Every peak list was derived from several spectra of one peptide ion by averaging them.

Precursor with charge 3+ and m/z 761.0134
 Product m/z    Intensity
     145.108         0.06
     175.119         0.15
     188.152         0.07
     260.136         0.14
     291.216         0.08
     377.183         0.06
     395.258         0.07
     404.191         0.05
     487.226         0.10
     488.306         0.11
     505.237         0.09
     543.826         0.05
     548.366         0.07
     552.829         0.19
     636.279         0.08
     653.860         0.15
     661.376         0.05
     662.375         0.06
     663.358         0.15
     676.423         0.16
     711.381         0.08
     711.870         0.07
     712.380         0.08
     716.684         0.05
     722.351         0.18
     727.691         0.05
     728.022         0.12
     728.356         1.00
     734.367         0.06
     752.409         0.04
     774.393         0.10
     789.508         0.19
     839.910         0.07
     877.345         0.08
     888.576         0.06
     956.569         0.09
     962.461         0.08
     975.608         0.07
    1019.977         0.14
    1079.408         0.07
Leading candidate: [iTRAQ4plex]-DSGTMGS[Phospho]DSDESVIQTK[iTRAQ4plex]R
Chance of being right: 95%
Competing matches: none found
Modifications: an iTRAQ 4-plex tag on the N-terminus, phosphorylation on S7 and an iTRAQ 4-plex tag on K17
Elemental formula: C82[13C]6H150N25[15N]2O39PS
Protein's organism: Mus musculus
Explained peaks:
| m/z | ion |
|---|---|
| 145.108 | tag ion |
| 175.119 | y(1) |
| 260.136 | b(1) |
| 395.258 | y(5)^2+ |
| 404.191 | b(3) |
| 487.226 | b(4)-H2O |
| 488.306 | y(7)^2+ |
| 505.237 | b(4) |
| 543.826 | y(8)-H2O^2+ |
| 548.366 | y(3) |
| 552.829 | y(8)^2+ |
| 636.279 | b(5) |
| 653.860 | y(10)^2+ |
| 676.423 | y(4) |
| 728.356 | precursor-H3PO4^3+ |
| 774.393 | y(13)-H3PO4^2+ |
| 789.508 | y(5) |
| 839.910 | y(14)-H3PO4^2+ |
| 877.345 | b(8)-H3PO4 |
| 888.576 | y(6) |
| 962.461 | y(17)-H3PO4^2+ |
| 975.608 | y(7) |
| 1079.408 | b(10)-H3PO4 |

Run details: The sample analysed here came from Mus musculus. Fragmentation used: HCD.